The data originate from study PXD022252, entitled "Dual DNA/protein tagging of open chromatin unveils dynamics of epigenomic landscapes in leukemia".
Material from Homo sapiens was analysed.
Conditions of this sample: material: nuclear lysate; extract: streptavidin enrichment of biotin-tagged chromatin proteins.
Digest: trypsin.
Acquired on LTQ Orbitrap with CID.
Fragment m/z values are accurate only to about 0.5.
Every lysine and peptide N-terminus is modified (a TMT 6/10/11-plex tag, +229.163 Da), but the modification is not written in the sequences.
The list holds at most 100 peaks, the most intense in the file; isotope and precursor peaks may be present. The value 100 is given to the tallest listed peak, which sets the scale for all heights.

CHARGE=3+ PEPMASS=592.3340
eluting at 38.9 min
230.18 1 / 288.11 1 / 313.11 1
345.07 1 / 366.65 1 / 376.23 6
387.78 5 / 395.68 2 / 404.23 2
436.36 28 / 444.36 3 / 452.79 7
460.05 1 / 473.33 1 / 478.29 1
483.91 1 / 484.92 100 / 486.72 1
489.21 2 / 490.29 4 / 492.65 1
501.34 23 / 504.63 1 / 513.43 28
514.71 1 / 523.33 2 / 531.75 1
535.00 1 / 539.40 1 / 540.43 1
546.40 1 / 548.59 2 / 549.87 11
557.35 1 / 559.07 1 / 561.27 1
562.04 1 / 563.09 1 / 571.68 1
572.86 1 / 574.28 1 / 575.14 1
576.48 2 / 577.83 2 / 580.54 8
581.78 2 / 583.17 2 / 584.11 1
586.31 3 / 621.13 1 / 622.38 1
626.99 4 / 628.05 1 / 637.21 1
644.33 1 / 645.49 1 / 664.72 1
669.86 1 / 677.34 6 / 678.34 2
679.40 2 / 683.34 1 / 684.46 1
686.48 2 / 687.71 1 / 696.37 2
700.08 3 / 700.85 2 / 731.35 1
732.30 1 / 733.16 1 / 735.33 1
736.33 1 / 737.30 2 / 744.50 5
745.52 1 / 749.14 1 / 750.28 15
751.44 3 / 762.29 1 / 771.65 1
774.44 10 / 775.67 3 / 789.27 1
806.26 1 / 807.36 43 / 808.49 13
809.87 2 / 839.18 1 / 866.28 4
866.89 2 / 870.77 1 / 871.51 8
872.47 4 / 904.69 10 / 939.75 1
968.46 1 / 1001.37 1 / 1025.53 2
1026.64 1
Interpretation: FTNSAGPPPPGFK
Probability: 0.99
Modifications: only the fixed ones
Cleavages seen: 8 of 12
Protein's organism: Homo sapiens
What each peak is:
mz,ion
484.92,y7++
807.36,b6
513.43,y8++
436.36,y6++
501.34,b8++
750.28,b5
808.49,b6 M+1
549.87,b9++
774.44,y5
871.51,y6
452.79,b7++
376.23,y1
677.34,y4
387.78,y5++
872.47,y6 M+1
626.99,b11++
751.44,b5 M+1
586.31,precursor-H2O+++
700.08,y12++
678.34,y4 M+1
404.23,b6++